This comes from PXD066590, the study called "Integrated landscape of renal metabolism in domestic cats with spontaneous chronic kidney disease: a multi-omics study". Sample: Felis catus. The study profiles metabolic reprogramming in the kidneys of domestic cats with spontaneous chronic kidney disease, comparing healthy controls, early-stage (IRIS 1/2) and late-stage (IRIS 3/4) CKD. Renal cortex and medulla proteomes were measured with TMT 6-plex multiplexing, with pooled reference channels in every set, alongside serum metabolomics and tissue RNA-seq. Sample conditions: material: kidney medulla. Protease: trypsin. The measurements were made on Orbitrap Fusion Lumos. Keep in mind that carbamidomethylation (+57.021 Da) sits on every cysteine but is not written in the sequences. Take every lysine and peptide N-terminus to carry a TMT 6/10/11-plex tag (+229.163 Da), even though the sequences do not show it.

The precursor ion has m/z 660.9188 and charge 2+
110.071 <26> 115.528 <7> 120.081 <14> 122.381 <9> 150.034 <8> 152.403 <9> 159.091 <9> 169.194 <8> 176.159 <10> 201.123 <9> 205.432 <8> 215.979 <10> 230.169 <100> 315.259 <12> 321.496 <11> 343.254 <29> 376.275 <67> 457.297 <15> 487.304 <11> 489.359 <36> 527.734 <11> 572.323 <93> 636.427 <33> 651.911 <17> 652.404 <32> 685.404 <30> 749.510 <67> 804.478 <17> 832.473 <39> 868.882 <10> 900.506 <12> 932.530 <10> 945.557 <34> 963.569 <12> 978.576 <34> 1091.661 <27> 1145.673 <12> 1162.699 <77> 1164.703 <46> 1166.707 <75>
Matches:
#1 LNDLFLK, 98%
Mods: only the fixed ones; Formula: C57[13C]8H107N11[15N]2O15; Precursor error: +0.9 ppm; Intensity explained: 61%; Source protein: PROP1-like PPR domain-containing protein (LRPPRC, A0ABI7XU63); Neutral mass: 1319.823 Da
Assignments: 120.08 is imm(F), 230.17 is tag ion, 315.26 is a1, 343.25 is b1, 376.28 is y1, 457.30 is b2, 489.36 is y2, 572.32 is b3, 636.43 is y3, 651.91 is parent-H2O²⁺, 652.40 is parent-NH3²⁺, 685.40 is b4, 749.51 is y4, 804.48 is a5, 832.47 is b5, 945.56 is b6, 978.58 is y6